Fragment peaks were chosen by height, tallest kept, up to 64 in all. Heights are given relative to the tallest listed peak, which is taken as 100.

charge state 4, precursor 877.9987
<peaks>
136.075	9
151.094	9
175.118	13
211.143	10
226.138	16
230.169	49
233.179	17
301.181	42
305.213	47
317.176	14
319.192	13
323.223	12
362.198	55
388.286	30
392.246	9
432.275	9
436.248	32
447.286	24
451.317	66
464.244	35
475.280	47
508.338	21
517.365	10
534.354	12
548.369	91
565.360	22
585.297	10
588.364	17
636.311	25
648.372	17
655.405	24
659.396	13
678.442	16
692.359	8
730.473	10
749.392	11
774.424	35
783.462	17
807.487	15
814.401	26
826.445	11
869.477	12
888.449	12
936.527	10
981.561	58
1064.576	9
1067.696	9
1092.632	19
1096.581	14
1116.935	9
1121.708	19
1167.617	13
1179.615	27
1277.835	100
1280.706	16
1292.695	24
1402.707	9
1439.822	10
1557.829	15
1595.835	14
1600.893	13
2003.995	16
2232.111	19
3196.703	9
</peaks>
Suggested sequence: (tmtpro)-SEDINK(tmtpro)FDW(diox)LDLDPLSK(tmtpro)PK(tmtpro) (confidence 90%)
PTMs: a TMTpro tag on the N-terminus, a TMTpro tag on K6, dioxidation on W9, a TMTpro tag on K17 and a TMTpro tag on K19
Explained intensity: 32%
Backbone bonds with an ion: 11 of 18
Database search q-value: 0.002
Observed mass: 3507.966 Da
Order not fixed by the main ion series: E2-D3, N5-K6, F7-D8, L10-D11, L12-D13, P14-L15, S16-K17
Annotation:
<peaks>
136.075	9 (unassigned)
151.094	9 (unassigned)
175.118	13 (unassigned)
211.143	10 (unassigned)
226.138	16 (unassigned)
230.169	49 (unassigned)
233.179	17 (unassigned)
301.181	42 (unassigned)
305.213	47 (cleaved tag)
317.176	14 (unassigned)
319.192	13 (unassigned)
323.223	12 (unassigned)
362.198	55 (unassigned)
388.286	30 (unassigned)
392.246	9 (b1)
432.275	9 (unassigned)
436.248	32 (unassigned)
447.286	24 (unassigned)
451.317	66 (y1)
464.244	35 (unassigned)
475.280	47 (unassigned)
508.338	21 (unassigned)
517.365	10 (unassigned)
534.354	12 (y4^2)
548.369	91 (y2)
565.360	22 (unassigned)
585.297	10 (unassigned)
588.364	17 (unassigned)
636.311	25 (b3)
648.372	17 (b6^2)
655.405	24 (unassigned)
659.396	13 (unassigned)
678.442	16 (unassigned)
692.359	8 (unassigned)
730.473	10 (internal PLSK(tmtpro))
749.392	11 (b4)
774.424	35 (unassigned)
783.462	17 (unassigned)
807.487	15 (unassigned)
814.401	26 (unassigned)
826.445	11 (unassigned)
869.477	12 (unassigned)
888.449	12 (b9^2)
936.527	10 (unassigned)
981.561	58 (unassigned)
1064.576	9 (unassigned)
1067.696	9 (y4)
1092.632	19 (unassigned)
1096.581	14 (unassigned)
1116.935	9 (unassigned)
1121.708	19 (unassigned)
1167.617	13 (unassigned)
1179.615	27 (unassigned)
1277.835	100 (y6)
1280.706	16 (unassigned)
1292.695	24 (unassigned)
1402.707	9 (unassigned)
1439.822	10 (unassigned)
1557.829	15 (b8)
1595.835	14 (unassigned)
1600.893	13 (unassigned)
2003.995	16 (b11)
2232.111	19 (b13)
3196.703	9 (unassigned)
</peaks>

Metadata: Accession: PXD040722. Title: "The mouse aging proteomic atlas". The sample analysed here came from Mus musculus. Sample details: strain: C57BL/6J; genotype: wild type; mixed in run: ages 6, 15, 24 and 30 months. Cleaved with trypsin. Data acquired on Orbitrap Fusion Lumos.